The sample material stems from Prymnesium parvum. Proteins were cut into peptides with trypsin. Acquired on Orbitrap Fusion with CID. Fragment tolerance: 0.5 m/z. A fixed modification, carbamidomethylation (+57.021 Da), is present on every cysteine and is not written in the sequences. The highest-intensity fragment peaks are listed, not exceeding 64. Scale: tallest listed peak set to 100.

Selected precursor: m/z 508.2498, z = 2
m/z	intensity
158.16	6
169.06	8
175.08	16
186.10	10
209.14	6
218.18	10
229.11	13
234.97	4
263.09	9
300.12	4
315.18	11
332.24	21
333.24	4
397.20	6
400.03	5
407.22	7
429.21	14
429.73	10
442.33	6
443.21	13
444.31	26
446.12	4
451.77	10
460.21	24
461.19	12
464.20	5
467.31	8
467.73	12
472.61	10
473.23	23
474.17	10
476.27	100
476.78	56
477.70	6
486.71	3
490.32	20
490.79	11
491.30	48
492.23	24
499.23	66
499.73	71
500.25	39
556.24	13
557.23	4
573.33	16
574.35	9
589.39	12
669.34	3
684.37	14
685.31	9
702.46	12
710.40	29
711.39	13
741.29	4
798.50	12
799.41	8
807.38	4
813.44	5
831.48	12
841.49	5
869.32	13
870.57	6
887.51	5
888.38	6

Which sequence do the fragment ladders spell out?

Neutral precursor mass: 1014.485 Da, from m/z 508.2498 at charge 2+.

Stepping through the y ions from the C-terminus, beginning from water plus a proton (19.018):
y2 218.18: +199.16 = a gap (could be A + K/Q, in either order)
y? 332.24: +114.06 = maybe N, or G + G
y? 460.21: +127.97 = K/Q
y? 573.33: +113.12 = L/I
y? 710.40: +137.07 = H
Gap from the last y ion to MH+: 305.09 = a stretch that the mass alone does not identify

b-ion ladder, read starting at the N-terminus, from a single proton (1.007):
b? 443.21: +442.20 = a stretch that the mass alone does not identify
b? 556.24: +113.03 = L/I
b? 684.37: +128.13 = K/Q
b? 741.29: +56.92 = G
b? 798.50: +57.21 = G
b? 869.32: +70.82 = A
How far from the last b ion to MH+ minus water? 128.16 = K/Q

The steps fix {305.09}HL(K/Q)GGA(K/Q), where a mass stands for residues that they leave open. Any L could be I.

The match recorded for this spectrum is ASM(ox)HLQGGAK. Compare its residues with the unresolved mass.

ASM(ox) accounts for the 305.09 gap (calc. 305.105).
Its calculated mass is 1014.492 Da, and the precursor gives 1014.485.

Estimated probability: 0.99
Ion assignments: 218.18 y2 | 315.18 y4-NH3 | 332.24 y4 | 429.21 y8++ | 442.33 y5-H2O | 443.21 b4 | 460.21 y5 | 499.73 precursor-H2O++ | 556.24 b5 | 557.23 b5 13C | 573.33 y6 | 684.37 b6 | 710.40 y7 | 711.39 y7 13C | 741.29 b7 | 798.50 b8 | 799.41 b8 13C | 841.49 a9 | 869.32 b9